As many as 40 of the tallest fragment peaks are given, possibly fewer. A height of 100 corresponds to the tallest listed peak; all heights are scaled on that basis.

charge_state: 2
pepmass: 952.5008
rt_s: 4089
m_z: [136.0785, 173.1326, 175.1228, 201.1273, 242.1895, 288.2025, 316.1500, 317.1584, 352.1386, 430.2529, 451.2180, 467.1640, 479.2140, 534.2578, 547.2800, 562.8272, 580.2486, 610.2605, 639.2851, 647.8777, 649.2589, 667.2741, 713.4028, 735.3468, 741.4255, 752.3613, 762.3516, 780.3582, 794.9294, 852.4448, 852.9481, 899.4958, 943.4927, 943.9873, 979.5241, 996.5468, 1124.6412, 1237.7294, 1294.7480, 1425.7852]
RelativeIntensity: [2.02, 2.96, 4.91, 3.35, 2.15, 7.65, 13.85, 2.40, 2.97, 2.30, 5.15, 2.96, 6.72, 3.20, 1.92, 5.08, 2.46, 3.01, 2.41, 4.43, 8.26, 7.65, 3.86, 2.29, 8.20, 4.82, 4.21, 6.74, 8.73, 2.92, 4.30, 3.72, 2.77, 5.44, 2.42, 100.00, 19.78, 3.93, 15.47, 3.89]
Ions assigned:
| m/z | ion |
|---|---|
| 136.08 | immonium Y |
| 288.20 | y2 |
| 316.15 | b3 |
| 451.22 | a4 |
| 479.21 | b4 |
| 562.83 | y10++ |
| 610.26 | b5 |
| 639.29 | a6 |
| 647.88 | y12++ |
| 649.26 | b6-H2O |
| 667.27 | b6 |
| 713.40 | y13++ |
| 741.43 | y6 |
| 752.36 | a7 |
| 762.35 | b7-H2O |
| 780.36 | b7 |
| 794.93 | y14++ |
| 852.44 | y15++ |
| 852.95 | y15++ 13C |
| 899.50 | y8 |
| 943.49 | p-H2O++ |
| 943.99 | p-NH3++ |
| 979.52 | y9-NH3 |
| 996.55 | y9 |
| 1124.64 | y10 |
| 1237.73 | y11 |
| 1294.75 | y12 |
| 1425.79 | y13 |
Possible sequences:
1. SLDYMGLKPGTPLNEIR - 99%
Elemental formula: C84H138N22O26S | Theoretical neutral mass: 1902.9873 Da | Precursor mass error: -0.2 ppm | Matched intensity: 89% | Cleavages seen: 10 of 16 | Measured neutral mass: 1902.987 Da

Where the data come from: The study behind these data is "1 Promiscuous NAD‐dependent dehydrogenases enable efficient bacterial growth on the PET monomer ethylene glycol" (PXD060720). The sample was sourced from Paracoccus denitrificans SD1. Recorded for this sample: material: cells. Proteolysis: trypsin. Fragmentation was carried out by HCD, with Orbitrap Exploris 480 as the instrument.